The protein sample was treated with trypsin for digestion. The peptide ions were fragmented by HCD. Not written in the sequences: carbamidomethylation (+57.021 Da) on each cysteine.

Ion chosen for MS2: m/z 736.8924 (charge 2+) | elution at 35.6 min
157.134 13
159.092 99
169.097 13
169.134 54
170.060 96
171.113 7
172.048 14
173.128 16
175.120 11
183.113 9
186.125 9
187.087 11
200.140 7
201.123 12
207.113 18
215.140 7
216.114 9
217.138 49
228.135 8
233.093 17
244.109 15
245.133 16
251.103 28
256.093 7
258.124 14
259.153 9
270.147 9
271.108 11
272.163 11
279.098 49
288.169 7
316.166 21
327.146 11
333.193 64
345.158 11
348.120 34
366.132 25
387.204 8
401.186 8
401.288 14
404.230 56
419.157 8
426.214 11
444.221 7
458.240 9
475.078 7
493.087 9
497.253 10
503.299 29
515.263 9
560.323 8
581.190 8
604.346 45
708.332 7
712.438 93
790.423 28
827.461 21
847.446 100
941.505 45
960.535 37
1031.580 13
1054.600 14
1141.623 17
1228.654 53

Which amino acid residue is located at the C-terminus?
Arginine, i.e. R.

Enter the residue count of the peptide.
Peptide length = 13 residues.

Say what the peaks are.
y1 +R 175.120, y3 +IL 401.288, y6 +PVD 712.438, y7 +D 827.461, y8 +N 941.505, y9 +L 1054.600, y10 +S 1141.623, y11 +S 1228.654, b2 +LM 245.133, b4-H2O 401.186, a2 217.138

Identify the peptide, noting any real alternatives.
LMSSLNDPVDILR [0.99]

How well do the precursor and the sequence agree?
Computed m/z 736.8925, giving -0.1 ppm error.